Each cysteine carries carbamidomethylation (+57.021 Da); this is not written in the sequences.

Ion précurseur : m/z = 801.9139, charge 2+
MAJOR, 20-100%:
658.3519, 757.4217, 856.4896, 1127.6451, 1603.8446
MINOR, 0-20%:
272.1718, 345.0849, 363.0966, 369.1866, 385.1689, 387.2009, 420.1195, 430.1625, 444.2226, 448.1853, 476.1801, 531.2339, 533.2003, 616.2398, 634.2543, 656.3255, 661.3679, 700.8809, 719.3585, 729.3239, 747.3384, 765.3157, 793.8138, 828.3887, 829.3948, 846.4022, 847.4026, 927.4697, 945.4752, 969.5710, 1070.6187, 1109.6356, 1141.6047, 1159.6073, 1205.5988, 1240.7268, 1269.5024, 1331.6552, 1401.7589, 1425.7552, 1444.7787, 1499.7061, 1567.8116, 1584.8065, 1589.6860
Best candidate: DSCIGTLVVK(hib)GDPR [0.90]
Theoretical neutral mass: 1601.8083 Da; Precursor error: +3.1 ppm; Share of listed intensity explained: 57%; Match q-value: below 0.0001; Taxon: Mus musculus; Neutral mass: 1601.813 Da; Stretches of unproven order: D1-S2, P13-R14
Assigned peaks:
  272.17 y2
  345.08 b3-H2O
  363.10 b3
  369.19 y3-H2O
  387.20 y3
  444.22 y4
  448.19 a4
  476.18 b4
  533.20 b5
  616.24 b6-H2O
  634.25 b6
  658.35 y5
  700.88 y12 2+
  729.32 b7-H2O
  747.34 b7
  757.42 y6
  828.39 b8-H2O
  846.40 b8
  856.49 y7
  927.47 b9-H2O
  945.48 b9
  969.57 y8
  1070.62 y9
  1109.64 y10-H2O
  1127.65 y10
  1141.60 b10-H2O
  1159.61 b10
  1240.73 y11
  1331.66 b12

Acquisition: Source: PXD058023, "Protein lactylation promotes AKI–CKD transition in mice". This one is from Mus musculus. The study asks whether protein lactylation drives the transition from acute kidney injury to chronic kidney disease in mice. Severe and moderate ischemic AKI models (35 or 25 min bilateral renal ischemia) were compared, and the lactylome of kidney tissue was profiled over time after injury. Recorded for this sample: material: kidney. Proteins were proteolysed with trypsin. Spectrometer: timsTOF Pro. Processing: isotope clusters collapsed and converted to charge 1; other peaks left as measured.